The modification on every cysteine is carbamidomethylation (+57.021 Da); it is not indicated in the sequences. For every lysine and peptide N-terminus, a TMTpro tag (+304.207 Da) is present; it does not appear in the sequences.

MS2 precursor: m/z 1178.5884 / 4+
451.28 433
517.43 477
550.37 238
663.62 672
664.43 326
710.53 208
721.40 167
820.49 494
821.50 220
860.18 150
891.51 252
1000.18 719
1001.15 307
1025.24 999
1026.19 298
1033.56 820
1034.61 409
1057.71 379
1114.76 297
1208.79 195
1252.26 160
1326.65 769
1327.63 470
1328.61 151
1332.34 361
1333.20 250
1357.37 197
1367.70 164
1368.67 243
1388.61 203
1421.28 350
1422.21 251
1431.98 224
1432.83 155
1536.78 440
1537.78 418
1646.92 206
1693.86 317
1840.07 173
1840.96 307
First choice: GPVYVACQFPISLLQACSGMNDPDFGYSQGNPCILVK 99%
Modified residues: only the fixed ones
Elemental formula: C197[13C]14H326N48[15N]4O61S4
Explained intensity: 68%
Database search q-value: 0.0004
Protein match: Sodium/potassium-transporting ATPase subunit beta-3 (ATP1B3, P54709)
Location: 138-174
Taxon: Homo sapiens
Measured neutral mass: 4710.324 Da
Order taken from the database: G1-Y4, C7-F9, P10-L14, G19-M20, P23-Y27, S28-N31, P32-I34
Fragment assignments:
y(1) 451.28
y(6)^2 517.43
y(2) 550.37
y(3) 663.62
y(3)+i 664.43
y(10)^2 710.53
b(4) 721.40
b(5) 820.49
b(5)+i 821.50
b(6) 891.51
y(15)^2 1000.18
y(6) 1033.56
y(6)+i 1034.61
y(16)^2 1057.71
y(17)^2 1114.76
y(19)^2 1208.79
y(20)^2 1252.26
b(9) 1326.65
b(9)+i 1327.63
y(21)^2 1332.34
b(22)^2 1357.37
y(22)^2 1367.70
y(23)^2 1431.98
b(11) or b(25)^2 1536.78
b(27)^2 1646.92
b(31)^2 1840.07

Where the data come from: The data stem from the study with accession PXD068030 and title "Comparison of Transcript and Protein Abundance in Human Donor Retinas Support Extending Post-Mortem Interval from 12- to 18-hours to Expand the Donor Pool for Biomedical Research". The sample was prepared from Homo sapiens. Sample conditions: material: retina (macular punch inferior to fovea); mixed in multiplex: post-mortem interval 12 h and 18 h, 7 donors; fraction: high pH fraction 34% acetonitrile. Proteins were cut into peptides with trypsin. Run on Orbitrap Eclipse, fragmented with CID. Fragments were measured at unit resolution, so match them within 0.5 m/z.